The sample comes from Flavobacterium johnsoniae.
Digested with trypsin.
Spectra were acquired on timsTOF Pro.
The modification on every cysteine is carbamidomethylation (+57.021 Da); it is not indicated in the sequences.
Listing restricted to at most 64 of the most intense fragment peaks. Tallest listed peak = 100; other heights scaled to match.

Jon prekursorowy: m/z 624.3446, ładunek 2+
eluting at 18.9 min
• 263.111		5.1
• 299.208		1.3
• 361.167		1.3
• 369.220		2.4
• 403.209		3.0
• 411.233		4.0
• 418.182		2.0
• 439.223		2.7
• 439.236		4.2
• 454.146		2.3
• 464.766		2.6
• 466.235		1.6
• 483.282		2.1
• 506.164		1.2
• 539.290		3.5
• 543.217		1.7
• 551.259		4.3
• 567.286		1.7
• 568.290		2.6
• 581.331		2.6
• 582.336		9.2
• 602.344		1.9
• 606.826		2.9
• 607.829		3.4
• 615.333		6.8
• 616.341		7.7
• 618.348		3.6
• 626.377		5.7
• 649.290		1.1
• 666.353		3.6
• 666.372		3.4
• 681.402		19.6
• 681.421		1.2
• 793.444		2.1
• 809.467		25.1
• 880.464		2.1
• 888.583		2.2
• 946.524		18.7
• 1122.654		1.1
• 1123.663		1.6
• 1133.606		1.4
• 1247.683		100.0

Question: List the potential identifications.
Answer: STIHQVVNPPR, 0.99

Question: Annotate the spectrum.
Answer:
369.22  y3
582.34  y5
681.40  y6
809.47  y7
946.52  y8
439.24  b4
567.29  b5
666.35  b6
466.24  y4-NH3
411.23  a4
539.29  a5
615.33  p-H2O^2+
1247.68  p

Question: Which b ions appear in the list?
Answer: b4, b5 and b6.

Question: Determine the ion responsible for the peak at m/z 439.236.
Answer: For m/z 439.236, the assignment is b4: the first 4 residues (STIH), charge 1+.

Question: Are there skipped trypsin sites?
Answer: Zero missed sites.